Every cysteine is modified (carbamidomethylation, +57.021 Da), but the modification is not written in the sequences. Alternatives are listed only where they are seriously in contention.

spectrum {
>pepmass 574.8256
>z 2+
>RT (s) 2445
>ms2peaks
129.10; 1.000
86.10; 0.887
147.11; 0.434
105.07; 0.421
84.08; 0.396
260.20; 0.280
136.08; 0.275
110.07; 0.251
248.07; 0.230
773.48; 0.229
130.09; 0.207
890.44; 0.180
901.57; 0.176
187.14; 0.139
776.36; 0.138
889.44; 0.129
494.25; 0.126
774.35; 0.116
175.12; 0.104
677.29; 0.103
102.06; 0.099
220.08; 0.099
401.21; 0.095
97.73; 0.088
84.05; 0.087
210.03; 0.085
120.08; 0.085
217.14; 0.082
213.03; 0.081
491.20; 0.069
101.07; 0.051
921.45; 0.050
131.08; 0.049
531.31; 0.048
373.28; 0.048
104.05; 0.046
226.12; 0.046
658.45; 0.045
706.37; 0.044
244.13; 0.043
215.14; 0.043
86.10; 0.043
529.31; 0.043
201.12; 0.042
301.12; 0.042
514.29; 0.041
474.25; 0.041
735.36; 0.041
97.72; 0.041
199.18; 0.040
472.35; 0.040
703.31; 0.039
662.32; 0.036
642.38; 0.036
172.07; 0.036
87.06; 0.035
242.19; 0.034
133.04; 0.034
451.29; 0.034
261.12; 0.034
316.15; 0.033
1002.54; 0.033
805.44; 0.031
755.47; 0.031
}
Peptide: SCKDSVVIIK
Conf.: 0.99
Modified residues: only the fixed ones
Elemental formula: C49H89N13O16S
Theoretical neutral mass: 1147.6271 Da
Error: +8.3 ppm
Share of listed intensity explained: 60%
Cleavages seen: 8 of 9
Source protein: Adenylyl cyclase-associated protein (NEMVEDRAFT_v1g161560, A7RQH5)
Marked peaks:
84.08 immonium K-NH3
86.10 immonium L/I
129.10 y1-H2O
130.09 y1-NH3
133.04 immonium C(cam)
147.11 y1
220.08 a2
242.19 y2-H2O
244.13 internal-KD
248.07 b2
260.20 y2
373.28 y3
401.21 internal-DSVV
451.29 y8 2+
472.35 y4
491.20 b4
531.31 y9 2+
658.45 y6
677.29 b6
755.47 y7-H2O
773.48 y7
776.36 b7
889.44 b8
901.57 y8
1002.54 b9

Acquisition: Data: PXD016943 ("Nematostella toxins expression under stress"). Source organism: Nematostella vectensis. Digestion was done with trypsin. MS/MS on Q Exactive, fragmentation by HCD.